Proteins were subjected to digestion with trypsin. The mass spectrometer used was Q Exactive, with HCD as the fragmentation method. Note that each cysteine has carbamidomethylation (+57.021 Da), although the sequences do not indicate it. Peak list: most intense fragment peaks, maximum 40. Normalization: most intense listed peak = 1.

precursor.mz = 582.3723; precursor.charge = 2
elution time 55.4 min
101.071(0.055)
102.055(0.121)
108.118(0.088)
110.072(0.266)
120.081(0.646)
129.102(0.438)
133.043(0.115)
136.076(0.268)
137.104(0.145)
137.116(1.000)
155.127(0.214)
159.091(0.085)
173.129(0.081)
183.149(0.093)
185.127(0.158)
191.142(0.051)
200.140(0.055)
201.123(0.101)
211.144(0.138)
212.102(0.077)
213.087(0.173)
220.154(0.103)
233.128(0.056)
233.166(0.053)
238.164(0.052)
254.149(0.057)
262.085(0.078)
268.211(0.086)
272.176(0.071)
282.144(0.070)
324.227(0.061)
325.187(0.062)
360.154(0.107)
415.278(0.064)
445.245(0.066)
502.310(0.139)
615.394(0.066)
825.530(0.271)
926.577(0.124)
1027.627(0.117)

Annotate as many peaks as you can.
120.081: immonium F; 137.116: y1-H2O+; 155.127: y1+; 220.154: b2-H2O+; 238.164: b2+; 268.211: y2+; 324.227: internal PLL; 415.278: y3+; 502.310: y4+; 615.394: y5+; 825.530: y7+; 926.577: y8+; 1027.627: y9+

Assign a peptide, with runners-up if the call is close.
K(+8)TTPLLSFLK(+8) (confidence 99%)

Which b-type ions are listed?
b2.

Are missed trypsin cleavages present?
None were missed.

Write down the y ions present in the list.
y1, y2, y3, y4, y5, y7, y8 and y9.